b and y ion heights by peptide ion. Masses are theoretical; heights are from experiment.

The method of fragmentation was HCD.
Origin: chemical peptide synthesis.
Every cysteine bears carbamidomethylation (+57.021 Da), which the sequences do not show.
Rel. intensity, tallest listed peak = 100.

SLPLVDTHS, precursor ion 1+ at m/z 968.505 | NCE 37
201.123;25 (b(2))
243.109;100 (y(2))
298.176;59 (b(3))
344.156;46 (y(3))
411.260;13 (b(4))
459.183;33 (y(4))
510.329;3 (b(5))
558.252;20 (y(5))
671.336;6 (y(6))
768.389;23 (y(7))

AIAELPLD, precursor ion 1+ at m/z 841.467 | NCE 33
185.128;24 (b(2))
247.129;8 (y(2))
256.166;28 (b(3))
344.182;100 (y(3))
385.208;81 (b(4))
457.266;15 (y(4))
498.292;7 (b(5))
595.345;5 (b(6))
708.429;2 (b(7))

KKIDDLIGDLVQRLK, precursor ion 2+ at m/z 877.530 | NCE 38
147.113;24 (y(1))
257.197;34 (b(2))
260.197;5 (y(2))
370.281;17 (b(3))
416.298;9 (y(3))
485.308;16 (b(4))
544.357;17 (y(4))
600.335;19 (b(5))
643.425;12 (y(5))
713.419;16 (b(6))
749.435;5 (y(13)++)
756.509;79 (y(6))
804.478;7 (b(14)++)
813.483;16 (y(14)++)
826.503;12 (b(7))
871.536;12 (y(7))
928.557;100 (y(8))
998.552;5 (b(9))
1041.641;60 (y(9))
1154.726;57 (y(10))
1269.753;38 (y(11))
1384.779;50 (y(12))
1497.864;52 (y(13))
1625.958;10 (y(14))

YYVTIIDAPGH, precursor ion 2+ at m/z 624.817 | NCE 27
310.151;85 (y(3))
327.134;100 (b(2))
381.188;26 (y(4))
426.202;18 (b(3))
496.215;22 (y(5))
527.250;14 (b(4))
609.299;76 (y(6))
722.383;35 (y(7))
823.431;76 (y(8))
922.499;51 (y(9))

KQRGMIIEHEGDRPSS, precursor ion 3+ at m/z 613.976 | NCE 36
106.050;12 (y(1))
193.082;6 (y(2))
290.135;27 (y(3))
301.166;8 (b(5)++)
357.708;28 (b(6)++)
413.262;4 (b(3))
414.250;20 (b(7)++)
442.696;100 (y(8)++)
446.236;22 (y(4))
478.771;20 (b(8)++)
507.218;13 (y(9)++)
547.300;47 (b(9)++)
561.263;6 (y(5))
563.760;6 (y(10)++)
601.324;11 (b(5))
611.822;32 (b(10)++)
618.284;91 (y(6))
640.332;3 (b(11)++)
697.846;6 (b(12)++)
714.408;26 (b(6))
747.327;81 (y(7))
775.896;4 (b(13)++)
827.492;14 (b(7))
856.413;3 (y(15)++)
884.386;36 (y(8))
956.535;34 (b(8))
1013.428;16 (y(9))
1126.512;3 (y(10))

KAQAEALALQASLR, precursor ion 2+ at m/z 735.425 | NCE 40
175.119;76 (y(1))
200.139;21 (b(2))
288.203;15 (y(2))
328.198;21 (b(3))
375.235;13 (y(3))
399.235;14 (b(4))
446.272;23 (y(4))
528.278;8 (b(5))
574.331;27 (y(5))
599.315;8 (b(6))
687.415;42 (y(6))
712.399;5 (b(7))
758.452;89 (y(7))
783.436;9 (b(8))
871.536;70 (y(8))
896.520;5 (b(9))
942.573;100 (y(9))
1071.616;71 (y(10))
1142.653;83 (y(11))
1270.711;30 (y(12))
1341.749;43 (y(13))

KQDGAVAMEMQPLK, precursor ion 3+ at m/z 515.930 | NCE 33
147.113;28 (y(1))
257.161;4 (b(2))
260.197;9 (y(2))
300.161;2 (b(6)++)
308.678;1 (y(5)++)
335.680;4 (b(7)++)
357.250;100 (y(3))
429.209;4 (b(4))
438.720;5 (y(7)++)
465.721;1 (b(9)++)
485.308;7 (y(4))
500.246;68 (b(5))
599.315;70 (b(6))
616.349;42 (y(5))
670.352;63 (b(7))
745.391;67 (y(6))
801.392;12 (b(8))
876.432;37 (y(7))
930.435;10 (b(9))
947.469;17 (y(8))
1061.475;1 (b(10))
1189.534;2 (b(11))